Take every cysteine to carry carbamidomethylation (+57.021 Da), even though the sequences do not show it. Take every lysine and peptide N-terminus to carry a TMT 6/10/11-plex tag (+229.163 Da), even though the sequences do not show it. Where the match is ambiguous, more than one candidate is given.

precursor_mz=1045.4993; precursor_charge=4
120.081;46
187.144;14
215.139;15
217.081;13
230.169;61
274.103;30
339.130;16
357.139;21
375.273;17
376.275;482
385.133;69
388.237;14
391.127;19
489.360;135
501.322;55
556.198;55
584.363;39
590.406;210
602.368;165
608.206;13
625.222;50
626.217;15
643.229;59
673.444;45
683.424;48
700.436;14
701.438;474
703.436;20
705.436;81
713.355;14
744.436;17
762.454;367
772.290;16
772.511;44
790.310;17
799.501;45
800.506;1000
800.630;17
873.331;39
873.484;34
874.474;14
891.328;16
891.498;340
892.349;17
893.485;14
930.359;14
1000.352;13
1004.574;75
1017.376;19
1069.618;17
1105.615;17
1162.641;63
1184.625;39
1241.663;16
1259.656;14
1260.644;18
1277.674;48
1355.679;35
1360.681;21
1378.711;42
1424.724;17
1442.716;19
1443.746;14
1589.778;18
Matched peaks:
120.081 imm F
187.144 TL-28 internal
215.139 TL internal
217.081 TD internal
230.169 whole tag
274.103 TDG internal
376.275 y1
385.133 PGDD internal
388.237 b2
391.127 GSMD internal
489.360 y2
501.322 b3
556.198 PGDDGN internal
584.363 b4-18
590.406 y3
602.368 b4
673.444 a5
683.424 b5-18
701.438 b5
705.436 y4
744.436 y5-18
762.454 y5
772.511 a6
800.506 b6
873.484 y6-18
874.474 y6-17
891.498 y6
1004.574 y7
1069.618 b9
1105.615 y8
1162.641 y9
1184.625 b10
1241.663 b11
1259.656 y10-18
1260.644 y10-17
1277.674 y10
1355.679 b12
1378.711 y11
1424.724 b13-18
1442.716 b13
1589.778 b14
Match: GTLTVVPGDDGNSFTGSM[Oxidation]AGGMGSMDITDGTIEGDTIK
How sure: 0.35
Also possible: GTLTVVPGDDGNSFTGSMAGGMGSM[Oxidation]DITDGTIEGDTIK (prob. 0.30); GTLTVVPGDDGNSFTGSMAGGM[Oxidation]GSMDITDGTIEGDTIK (prob. 0.30)
Localization is not certain.
Protein: Uncharacterized protein (D0Y83_06815, A0A3T1CGW1) | Residues: 20-57

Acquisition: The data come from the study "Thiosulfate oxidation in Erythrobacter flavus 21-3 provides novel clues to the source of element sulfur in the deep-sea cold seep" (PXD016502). Material from Qipengyuania flava was analysed. Sample conditions: strain: 21-3; genome: CP032228; material: cells; genotype: wild type; medium: 2216E marine broth in artificial seawater. Peptides were produced with trypsin as the protease. Run on Q Exactive Plus, fragmented with HCD.